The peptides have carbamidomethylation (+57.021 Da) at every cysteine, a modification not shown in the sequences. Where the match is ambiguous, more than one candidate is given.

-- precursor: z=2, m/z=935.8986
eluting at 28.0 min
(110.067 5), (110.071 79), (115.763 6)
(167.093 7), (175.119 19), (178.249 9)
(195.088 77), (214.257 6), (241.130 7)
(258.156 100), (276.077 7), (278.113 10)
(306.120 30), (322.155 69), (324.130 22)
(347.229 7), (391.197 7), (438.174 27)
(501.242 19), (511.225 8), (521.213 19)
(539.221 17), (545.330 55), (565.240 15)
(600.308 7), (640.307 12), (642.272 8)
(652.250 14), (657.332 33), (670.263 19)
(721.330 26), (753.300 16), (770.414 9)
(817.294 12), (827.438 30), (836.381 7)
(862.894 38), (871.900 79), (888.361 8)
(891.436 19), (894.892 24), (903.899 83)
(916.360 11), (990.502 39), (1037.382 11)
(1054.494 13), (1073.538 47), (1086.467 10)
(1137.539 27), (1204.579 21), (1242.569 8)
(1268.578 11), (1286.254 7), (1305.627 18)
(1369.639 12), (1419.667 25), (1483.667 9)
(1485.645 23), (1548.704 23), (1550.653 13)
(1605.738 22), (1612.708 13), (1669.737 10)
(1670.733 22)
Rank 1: HGENTMM[Oxidation]YGIGVGADM[Oxidation]R
Confidence in the match: 0.99
Mods: oxidation on M7 and oxidation on M16 | Elemental formula: C75H119N23O27S3 | Mass error: +1.0 ppm | Intensity explained: 65% | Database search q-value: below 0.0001 | Stretches of unproven order: H1-G2, G11-V12, G13-D15
Labelled peaks: y1 = 175.12; y2 = 322.16; y5 = 565.24; y7 = 721.33; y9 = 891.44; y10 = 1054.49; b2 = 195.09; b3 = 324.13; b4 = 438.17; b5 = 539.22; b6 = 670.26; b7 = 817.29; b9 = 1037.38; y2-CH4SO = 258.16; y5-CH4SO = 501.24; y6-CH4SO = 600.31; y7-CH4SO = 657.33; y8-CH4SO = 770.41; y9-CH4SO = 827.44; y10-CH4SO = 990.50; y11-CH4SO = 1137.54; y12-CH4SO = 1268.58; y14-CH4SO = 1483.67; y15-CH4SO = 1612.71; y16-CH4SO = 1669.74; b3-H2O = 306.12; b5-H2O = 521.21; b6-H2O = 652.25; b7-CH4SO = 753.30; b8-CH4SO = 916.36; b10-CH4SO = 1086.47; b15-CH4SO = 1485.65; a2 = 167.09; a5 = 511.23; prec-CH4SO²⁺ = 903.90; internal YGIG = 391.20; imm. H = 110.07

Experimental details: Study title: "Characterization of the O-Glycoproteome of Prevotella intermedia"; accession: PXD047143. Organism: Prevotella intermedia ATCC 25611 = DSM 20706. Experimental condition: strain: ATCC 25611. The peptides come from proteins digested with trypsin. The measurements were made on Orbitrap Fusion Lumos.